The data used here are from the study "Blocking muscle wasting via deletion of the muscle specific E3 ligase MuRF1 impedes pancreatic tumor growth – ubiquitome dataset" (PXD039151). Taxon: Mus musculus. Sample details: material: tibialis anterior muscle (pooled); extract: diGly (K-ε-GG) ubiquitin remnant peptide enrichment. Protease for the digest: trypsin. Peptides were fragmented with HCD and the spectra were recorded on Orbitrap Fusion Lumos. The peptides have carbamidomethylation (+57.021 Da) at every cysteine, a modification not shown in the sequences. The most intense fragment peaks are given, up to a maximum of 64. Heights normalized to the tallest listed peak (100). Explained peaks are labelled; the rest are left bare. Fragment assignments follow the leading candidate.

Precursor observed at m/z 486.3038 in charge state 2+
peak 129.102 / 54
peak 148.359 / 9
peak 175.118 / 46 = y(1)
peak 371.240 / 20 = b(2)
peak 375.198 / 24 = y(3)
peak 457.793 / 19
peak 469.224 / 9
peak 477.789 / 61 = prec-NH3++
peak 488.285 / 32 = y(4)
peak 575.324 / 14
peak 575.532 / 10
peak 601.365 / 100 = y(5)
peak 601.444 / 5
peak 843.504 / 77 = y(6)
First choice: KK[GG]ILAER
Confidence in the match: very strong, 99%
Mods: a diglycine remnant of ubiquitin on K2; Formula: C42H78N14O12; Theoretical neutral mass: 970.5924 Da; Mass error: +0.7 ppm; Explained intensity: 75%; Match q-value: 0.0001; Neutral mass: 970.593 Da; Stretches of unproven order: A5-E6